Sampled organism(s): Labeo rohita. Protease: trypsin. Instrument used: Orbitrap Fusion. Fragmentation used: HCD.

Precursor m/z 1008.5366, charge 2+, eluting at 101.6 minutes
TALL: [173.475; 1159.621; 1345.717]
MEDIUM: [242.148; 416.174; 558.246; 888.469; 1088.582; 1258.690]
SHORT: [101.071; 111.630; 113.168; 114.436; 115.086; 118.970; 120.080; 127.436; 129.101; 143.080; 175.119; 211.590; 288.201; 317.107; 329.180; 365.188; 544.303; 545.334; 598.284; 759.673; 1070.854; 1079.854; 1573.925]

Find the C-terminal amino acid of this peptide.
Arginine, symbol R.

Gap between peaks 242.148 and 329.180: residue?
A gap of 87.032 fits serine (S), residue mass 87.032.

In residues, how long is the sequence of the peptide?
It has 19 residues.

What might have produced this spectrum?
(+43.01)-VVSNDISVASIDEVSAVLR
Probability: 0.90

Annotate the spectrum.
ion	m/z
y1	175.12
y2	288.20
y5	545.33
y8	888.47
y10	1088.58
y11	1159.62
y12	1258.69
y13	1345.72
b1	143.08
b2	242.15
b3	329.18
b5	558.25
a1	115.09
int(SND)	317.11
int(VSND)	416.17

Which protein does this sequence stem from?
protein O-GlcNAcase (ROHU_036697, A0A498MT67), residues 1211 to 1229; it is shared, with other genes numbering 1.